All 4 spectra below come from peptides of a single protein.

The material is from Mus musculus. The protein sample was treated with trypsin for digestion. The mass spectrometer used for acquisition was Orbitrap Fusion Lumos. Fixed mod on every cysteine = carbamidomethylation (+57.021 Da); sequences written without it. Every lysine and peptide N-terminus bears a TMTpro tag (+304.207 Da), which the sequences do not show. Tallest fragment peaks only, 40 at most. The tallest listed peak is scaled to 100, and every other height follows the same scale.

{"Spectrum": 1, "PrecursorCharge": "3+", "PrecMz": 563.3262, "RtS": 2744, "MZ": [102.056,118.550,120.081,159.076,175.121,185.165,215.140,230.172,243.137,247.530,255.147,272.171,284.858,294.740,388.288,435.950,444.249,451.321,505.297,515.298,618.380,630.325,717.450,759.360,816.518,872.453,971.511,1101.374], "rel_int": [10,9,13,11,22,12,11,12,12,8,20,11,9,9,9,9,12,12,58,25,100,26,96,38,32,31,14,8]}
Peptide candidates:
1. AELVVIEDAATPR: 0.99
Explained peaks: 102.056: E immonium | 175.121: y1 | 215.140: EL-CO internal | 243.137: EL internal | 255.147: y2-NH3 | 272.171: y2 | 444.249: y4 | 505.297: b2 | 515.298: y5 | 618.380: b3 | 630.325: y6 | 717.450: b4 | 759.360: y7 | 816.518: b5 | 872.453: y8 | 971.511: y9

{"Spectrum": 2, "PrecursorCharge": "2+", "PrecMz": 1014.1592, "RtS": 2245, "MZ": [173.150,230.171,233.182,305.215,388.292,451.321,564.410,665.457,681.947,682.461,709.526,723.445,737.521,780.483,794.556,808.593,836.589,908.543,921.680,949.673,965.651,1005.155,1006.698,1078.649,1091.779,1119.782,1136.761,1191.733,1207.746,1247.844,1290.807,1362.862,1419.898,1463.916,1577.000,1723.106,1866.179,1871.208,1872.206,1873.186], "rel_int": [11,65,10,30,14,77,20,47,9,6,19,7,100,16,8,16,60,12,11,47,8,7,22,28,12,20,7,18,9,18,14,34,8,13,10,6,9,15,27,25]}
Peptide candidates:
1. KVLGLQDTIK: 0.99
Explained peaks: 305.215: whole tag | 451.321: y1 | 564.410: y2 | 665.457: y3 | 709.526: a1 | 737.521: b1 | 780.483: y4 | 808.593: a2 | 836.589: b2 | 908.543: y5 | 921.680: a3 | 949.673: b3 | 1005.155: prec-H2O 2+ | 1006.698: b4 | 1078.649: y7 | 1091.779: a5 | 1119.782: b5 | 1191.733: y8 | 1247.844: b6 | 1290.807: y9 | 1362.862: b7 | 1463.916: b8 | 1577.000: b9

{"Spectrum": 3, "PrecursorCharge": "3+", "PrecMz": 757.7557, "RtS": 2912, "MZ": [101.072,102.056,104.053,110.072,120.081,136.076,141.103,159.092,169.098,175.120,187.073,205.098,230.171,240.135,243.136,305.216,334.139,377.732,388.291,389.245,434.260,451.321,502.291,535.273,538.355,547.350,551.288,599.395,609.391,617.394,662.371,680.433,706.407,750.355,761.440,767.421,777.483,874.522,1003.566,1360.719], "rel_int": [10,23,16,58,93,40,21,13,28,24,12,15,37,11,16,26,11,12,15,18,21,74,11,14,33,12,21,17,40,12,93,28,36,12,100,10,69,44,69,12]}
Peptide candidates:
1. EIDVLEFGESAPAASK: 0.99
Explained peaks: 102.056: E immonium | 120.081: F immonium | 141.103: AP-CO internal | 169.098: AP internal | 187.073: GE internal | 205.098: FG internal | 240.135: APA internal | 243.136: LE internal | 305.216: whole tag | 334.139: EFG internal | 389.245: y5 2+ | 434.260: b1 | 451.321: y1 | 538.355: y2 | 609.391: y3 | 662.371: b3 | 680.433: y4 | 761.440: b4 | 777.483: y5 | 874.522: b5 | 1003.566: b6

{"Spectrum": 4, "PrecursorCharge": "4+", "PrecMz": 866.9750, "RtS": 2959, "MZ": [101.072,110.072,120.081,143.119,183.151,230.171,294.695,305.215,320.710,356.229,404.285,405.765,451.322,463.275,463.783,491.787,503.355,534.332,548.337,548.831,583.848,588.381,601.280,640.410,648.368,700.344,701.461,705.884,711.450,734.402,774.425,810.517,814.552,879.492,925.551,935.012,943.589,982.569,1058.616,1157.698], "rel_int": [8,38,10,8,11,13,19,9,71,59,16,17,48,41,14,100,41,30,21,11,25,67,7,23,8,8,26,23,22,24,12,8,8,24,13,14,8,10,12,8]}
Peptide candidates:
1. VVHAVDGIAENGIQPLSSSEVDELIHK: 0.90
Explained peaks: 101.072: Q immonium | 110.072: H immonium | 294.695: y2 2+ | 305.215: whole tag | 320.710: b3 2+ | 356.229: b4 2+ | 404.285: b1 | 405.765: b5 2+ | 451.322: y1 | 463.275: b6 2+ | 463.783: y5-NH3 2+ | 491.787: b7 2+ | 503.355: b2 | 548.337: b8 2+ | 583.848: b9 2+ | 588.381: y2 | 640.410: b3 | 648.368: b10 2+ | 701.461: y3 | 711.450: b4 | 774.425: y11 2+ | 810.517: b5 | 814.552: y4 | 879.492: y13 2+ | 925.551: b6 | 935.012: y14-NH3 2+ | 943.589: y5 | 982.569: b7 | 1058.616: y6 | 1157.698: y7

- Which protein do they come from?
  Paralemmin-1 (Palm, Q9Z0P4).

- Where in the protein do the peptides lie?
  EIDVLEFGESAPAASK (94-109), VVHAVDGIAENGIQPLSSSEVDELIHK (211-237), KVLGLQDTIK (315-324), AELVVIEDAATPR (325-337).

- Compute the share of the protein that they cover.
  66 of 383 residues covered (17%).